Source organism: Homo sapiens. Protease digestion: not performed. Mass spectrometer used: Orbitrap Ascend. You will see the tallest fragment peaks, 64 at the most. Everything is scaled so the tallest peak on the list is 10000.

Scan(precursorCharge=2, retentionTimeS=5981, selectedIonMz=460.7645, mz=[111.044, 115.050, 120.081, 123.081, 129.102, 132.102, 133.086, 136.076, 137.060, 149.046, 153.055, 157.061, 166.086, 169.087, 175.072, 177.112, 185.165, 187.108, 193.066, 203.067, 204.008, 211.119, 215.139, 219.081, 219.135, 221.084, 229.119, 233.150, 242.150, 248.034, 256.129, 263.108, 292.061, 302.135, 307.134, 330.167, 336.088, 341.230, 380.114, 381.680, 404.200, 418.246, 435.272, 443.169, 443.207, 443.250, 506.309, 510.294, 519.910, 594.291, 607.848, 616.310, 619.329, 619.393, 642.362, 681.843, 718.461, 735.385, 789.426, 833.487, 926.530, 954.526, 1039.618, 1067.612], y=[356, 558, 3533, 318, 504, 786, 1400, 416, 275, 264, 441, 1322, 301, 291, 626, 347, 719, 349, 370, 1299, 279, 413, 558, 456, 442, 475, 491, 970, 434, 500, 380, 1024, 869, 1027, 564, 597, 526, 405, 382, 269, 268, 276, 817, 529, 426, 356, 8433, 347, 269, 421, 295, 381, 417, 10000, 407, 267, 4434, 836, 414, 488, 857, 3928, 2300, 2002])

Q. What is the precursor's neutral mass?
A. 919.514 Da, the result of (m/z minus 1.00728) times 2.

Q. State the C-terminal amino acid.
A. L/I = leucine or isoleucine.

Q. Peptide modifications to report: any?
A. No.

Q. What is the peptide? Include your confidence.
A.
* SDVLARFL: 99%

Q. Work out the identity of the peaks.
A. 120.081 = Imm-F, 132.102 = y1, 175.072 = a2, 203.067 = b2, 302.135 = b3, 341.230 = internal LAR, 418.246 = y3-NH3, 435.272 = y3, 506.309 = y4, 619.393 = y5, 642.362 = b6, 718.461 = y6, 789.426 = b7, 833.487 = y7

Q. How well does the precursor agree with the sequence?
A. The deviation from the calculated m/z of 460.7636 is +1.9 ppm.

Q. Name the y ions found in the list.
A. y1, y3, y4, y5, y6 and y7.

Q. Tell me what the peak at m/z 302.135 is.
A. That peak, m/z 302.135, is b3: the first 3 residues (SDV), charge 1+.

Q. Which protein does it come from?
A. Rho GTPase-activating protein 18 (ARHGAP18, Q8N392), residues 602 to 609.